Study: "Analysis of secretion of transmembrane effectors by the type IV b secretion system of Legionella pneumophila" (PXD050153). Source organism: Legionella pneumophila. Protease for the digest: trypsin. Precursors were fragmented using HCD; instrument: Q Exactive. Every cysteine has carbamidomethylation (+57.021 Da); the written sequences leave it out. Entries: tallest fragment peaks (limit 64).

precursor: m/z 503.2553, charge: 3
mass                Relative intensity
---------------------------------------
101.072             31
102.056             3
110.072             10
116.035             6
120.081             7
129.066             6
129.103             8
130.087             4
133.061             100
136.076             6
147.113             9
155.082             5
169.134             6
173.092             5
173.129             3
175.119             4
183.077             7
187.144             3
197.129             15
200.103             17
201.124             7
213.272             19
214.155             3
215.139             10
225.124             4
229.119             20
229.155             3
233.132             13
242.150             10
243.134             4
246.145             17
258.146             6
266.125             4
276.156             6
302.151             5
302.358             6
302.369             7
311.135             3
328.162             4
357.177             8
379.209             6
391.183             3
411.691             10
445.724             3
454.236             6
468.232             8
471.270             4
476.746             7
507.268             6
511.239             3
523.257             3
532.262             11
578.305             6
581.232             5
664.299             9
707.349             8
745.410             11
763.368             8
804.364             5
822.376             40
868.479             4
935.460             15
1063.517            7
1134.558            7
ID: LQHQAEDLQAQLN
Reliability: 99%
Runners-up: n/a
Molecular formula: C63H102N20O23
Calculated monoisotopic mass: 1506.7427 Da
Error: +0.9 ppm
Share of listed intensity explained: 61%
Bond coverage: 11 of 12
Species: Legionella pneumophila
What each peak is: 101.072 [immonium Q], 102.056 [immonium E], 110.072 [immonium H], 116.035 [y1-NH3+], 133.061 [y1+], 200.103 [int(QA)], 214.155 [a2+], 225.124 [b2-NH3+], 229.119 [y2-NH3+], 242.150 [b2+], 246.145 [y2+], 266.125 [int(QH)], 328.162 [int(QAQ)], 357.177 [y3-NH3+], 379.209 [b3+], 411.691 [b7++], 468.232 [b8++], 507.268 [b4+], 523.257 [b9-H2O++], 532.262 [b9++], 578.305 [b5+], 707.349 [b6+], 804.364 [b7-H2O+], 822.376 [b7+], 935.460 [b8+], 1063.517 [b9+], 1134.558 [b10+]